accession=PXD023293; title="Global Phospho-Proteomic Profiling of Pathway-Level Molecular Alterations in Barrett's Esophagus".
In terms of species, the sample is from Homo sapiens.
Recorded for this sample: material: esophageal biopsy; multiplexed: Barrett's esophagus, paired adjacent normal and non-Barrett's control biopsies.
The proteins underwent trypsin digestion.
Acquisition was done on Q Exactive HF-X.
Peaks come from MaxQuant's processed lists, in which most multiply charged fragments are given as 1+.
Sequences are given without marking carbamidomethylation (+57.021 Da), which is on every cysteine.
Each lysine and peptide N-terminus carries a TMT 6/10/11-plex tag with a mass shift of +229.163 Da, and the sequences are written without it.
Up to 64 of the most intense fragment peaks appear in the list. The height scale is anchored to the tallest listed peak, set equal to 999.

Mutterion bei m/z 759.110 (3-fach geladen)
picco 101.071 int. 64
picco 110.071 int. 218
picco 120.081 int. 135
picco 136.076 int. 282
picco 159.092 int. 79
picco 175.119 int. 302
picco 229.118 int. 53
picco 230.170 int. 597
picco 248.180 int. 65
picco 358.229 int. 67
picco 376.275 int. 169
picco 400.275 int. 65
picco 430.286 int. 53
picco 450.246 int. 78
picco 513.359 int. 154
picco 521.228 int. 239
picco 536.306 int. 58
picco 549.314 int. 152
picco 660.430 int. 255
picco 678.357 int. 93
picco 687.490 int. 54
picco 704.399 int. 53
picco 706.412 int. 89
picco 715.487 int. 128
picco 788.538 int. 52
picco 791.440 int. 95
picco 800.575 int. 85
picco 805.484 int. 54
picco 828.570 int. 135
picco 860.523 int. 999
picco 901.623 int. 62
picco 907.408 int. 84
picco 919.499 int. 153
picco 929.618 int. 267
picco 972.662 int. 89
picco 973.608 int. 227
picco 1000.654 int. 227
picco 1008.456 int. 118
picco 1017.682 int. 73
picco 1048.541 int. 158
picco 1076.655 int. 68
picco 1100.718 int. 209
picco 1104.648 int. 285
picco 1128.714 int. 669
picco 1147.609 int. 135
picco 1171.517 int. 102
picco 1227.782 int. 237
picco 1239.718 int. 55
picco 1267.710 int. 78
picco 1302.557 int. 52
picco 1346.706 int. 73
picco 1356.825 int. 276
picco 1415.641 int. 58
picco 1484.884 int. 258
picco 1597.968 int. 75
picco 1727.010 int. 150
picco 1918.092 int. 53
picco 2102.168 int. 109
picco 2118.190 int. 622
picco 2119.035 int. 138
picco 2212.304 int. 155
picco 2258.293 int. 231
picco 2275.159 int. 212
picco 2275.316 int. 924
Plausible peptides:
* QKLTAQVEQLEVFQR (firm)
Modified residues: only the fixed ones
Calculated mass: 2274.3102 Da
Explained intensity: 52%
Protein match: Nuclear mitotic apparatus protein 1 (NUMA1, Q14980)
Species: Homo sapiens
Precursor neutral mass: 2274.308 Da
Identified fragments:
picco 101.071 int. 64 (imm(Q))
picco 110.071 int. 218 (?)
picco 120.081 int. 135 (imm(F))
picco 136.076 int. 282 (?)
picco 159.092 int. 79 (?)
picco 175.119 int. 302 (y1)
picco 229.118 int. 53 (?)
picco 230.170 int. 597 (cleaved tag)
picco 248.180 int. 65 (?)
picco 358.229 int. 67 (b1)
picco 376.275 int. 169 (?)
picco 400.275 int. 65 (?)
picco 430.286 int. 53 (?)
picco 450.246 int. 78 (y3)
picco 513.359 int. 154 (?)
picco 521.228 int. 239 (?)
picco 536.306 int. 58 (?)
picco 549.314 int. 152 (y4)
picco 660.430 int. 255 (?)
picco 678.357 int. 93 (y5)
picco 687.490 int. 54 (a2)
picco 704.399 int. 53 (?)
picco 706.412 int. 89 (?)
picco 715.487 int. 128 (b2)
picco 788.538 int. 52 (?)
picco 791.440 int. 95 (y6)
picco 800.575 int. 85 (a3)
picco 805.484 int. 54 (?)
picco 828.570 int. 135 (b3)
picco 860.523 int. 999 (?)
picco 901.623 int. 62 (a4)
picco 907.408 int. 84 (?)
picco 919.499 int. 153 (y7)
picco 929.618 int. 267 (b4)
picco 972.662 int. 89 (a5)
picco 973.608 int. 227 (?)
picco 1000.654 int. 227 (b5)
picco 1008.456 int. 118 (?)
picco 1017.682 int. 73 (?)
picco 1048.541 int. 158 (y8)
picco 1076.655 int. 68 (?)
picco 1100.718 int. 209 (a6)
picco 1104.648 int. 285 (?)
picco 1128.714 int. 669 (b6)
picco 1147.609 int. 135 (y9)
picco 1171.517 int. 102 (?)
picco 1227.782 int. 237 (b7)
picco 1239.718 int. 55 (?)
picco 1267.710 int. 78 (?)
picco 1302.557 int. 52 (?)
picco 1346.706 int. 73 (y11)
picco 1356.825 int. 276 (b8)
picco 1415.641 int. 58 (?)
picco 1484.884 int. 258 (b9)
picco 1597.968 int. 75 (b10)
picco 1727.010 int. 150 (b11)
picco 1918.092 int. 53 (y14)
picco 2102.168 int. 109 (?)
picco 2118.190 int. 622 (?)
picco 2119.035 int. 138 (?)
picco 2212.304 int. 155 (?)
picco 2258.293 int. 231 (?)
picco 2275.159 int. 212 (?)
picco 2275.316 int. 924 (prec)